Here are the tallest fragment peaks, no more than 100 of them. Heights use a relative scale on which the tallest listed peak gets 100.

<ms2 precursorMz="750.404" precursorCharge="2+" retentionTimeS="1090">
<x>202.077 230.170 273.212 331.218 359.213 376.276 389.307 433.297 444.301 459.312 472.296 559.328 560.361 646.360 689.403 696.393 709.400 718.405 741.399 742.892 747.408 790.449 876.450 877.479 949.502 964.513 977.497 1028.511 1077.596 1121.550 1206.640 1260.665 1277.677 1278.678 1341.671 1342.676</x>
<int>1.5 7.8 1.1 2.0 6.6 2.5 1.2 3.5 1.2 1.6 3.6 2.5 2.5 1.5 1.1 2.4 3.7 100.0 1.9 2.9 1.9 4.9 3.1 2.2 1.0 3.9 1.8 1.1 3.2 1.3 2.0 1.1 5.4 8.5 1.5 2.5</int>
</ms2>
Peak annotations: 376.276 (y1 +K[TMT6plex]) | 1028.511 (y7) | 359.213 (b1 +[TMT6plex]-E) | 472.296 (b2 +L) | 559.328 (b3 +S) | 646.360 (b4 +S) | 747.408 (b5 +T) | 876.450 (b6 +E) | 977.497 (b7 +T) | 459.312 (y2-CH4SO) | 560.361 (y3-CH4SO) | 689.403 (y4-CH4SO) | 790.449 (y5-CH4SO) | 877.479 (y6-CH4SO) | 964.513 (y7-CH4SO) | 1077.596 (y8-CH4SO) | 331.218 (a1) | 444.301 (a2) | 949.502 (a7) | 718.405 (parent-CH4SO 2+) | 741.399 (parent-H2O 2+) | 230.170 (whole tag)
Sequences that fit: {"[TMT6plex]-ELSSTETM[Oxidation]K[TMT6plex]": "99%"}
PTMs: a TMT 6/10/11-plex tag on the N-terminus, oxidation on M8 and a TMT 6/10/11-plex tag on K9
Chemical formula: C57[13C]8H112N12[15N]2O23S
Monoisotopic mass: 1498.7955 Da
Explained intensity: 80%
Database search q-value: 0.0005
From protein: DNA-directed RNA polymerase subunit beta' (rpoC, A0A1Z3W9B4)
Residues: 530-538
Order not shown by the fragments: none

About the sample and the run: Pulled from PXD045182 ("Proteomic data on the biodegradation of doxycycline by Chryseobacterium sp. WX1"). The sample under study is from Chryseobacterium sp. P567. The proteins had been digested by trypsin. The peptide ions were fragmented by HCD; the mass spectrometer was Orbitrap Exploris 480.